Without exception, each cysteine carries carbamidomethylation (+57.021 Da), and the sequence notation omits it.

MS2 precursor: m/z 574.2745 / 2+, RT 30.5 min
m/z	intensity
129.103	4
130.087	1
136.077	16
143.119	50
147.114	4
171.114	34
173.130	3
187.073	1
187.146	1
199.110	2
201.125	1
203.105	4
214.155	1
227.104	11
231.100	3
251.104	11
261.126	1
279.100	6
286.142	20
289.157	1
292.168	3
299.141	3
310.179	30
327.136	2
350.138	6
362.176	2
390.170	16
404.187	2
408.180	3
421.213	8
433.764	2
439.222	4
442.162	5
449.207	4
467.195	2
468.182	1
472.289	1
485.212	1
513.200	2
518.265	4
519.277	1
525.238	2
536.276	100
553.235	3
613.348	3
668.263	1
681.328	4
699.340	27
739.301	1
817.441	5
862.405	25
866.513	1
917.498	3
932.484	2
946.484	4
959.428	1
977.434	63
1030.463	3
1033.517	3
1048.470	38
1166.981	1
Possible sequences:
- VADYYPEYK (prob. 0.99)
Chemical formula: C55H74N10O17 | Precursor mass error: +9.7 ppm | Bonds covered: 8 of 8 | Protein: V-type proton ATPase subunit d 1 (ATP6V0D1, P61421) | Position in protein: 267-275 | Protein's organism: Homo sapiens | Measured neutral mass: 1146.534 Da | Order not fixed by the main ion series: none
Identified fragments: [(129.103, "y1-H2O+"), (130.087, "y1-NH3+"), (136.077, "imm Y"), (143.119, "a2+"), (147.114, "y1+"), (171.114, "b2+"), (187.073, "AD internal"), (199.110, "PE-CO internal"), (227.104, "PE internal"), (251.104, "DY-CO internal"), (261.126, "YP internal"), (279.100, "DY internal"), (286.142, "b3+"), (292.168, "y2-H2O+"), (299.141, "YY-CO internal"), (310.179, "y2+"), (327.136, "YY internal"), (350.138, "ADY internal"), (390.170, "YPE internal"), (421.213, "y3-H2O+"), (439.222, "y3+"), (442.162, "DYY internal"), (449.207, "b4+"), (513.200, "ADYY internal"), (518.265, "y4-H2O+"), (536.276, "y4+"), (553.235, "YYPE internal"), (681.328, "y5-H2O+"), (699.340, "y5+"), (862.405, "y6+"), (959.428, "y7-H2O+"), (977.434, "y7+"), (1030.463, "y8-H2O+"), (1048.470, "y8+")]

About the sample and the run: Species of origin: Homo sapiens. Fragmentation was done with HCD.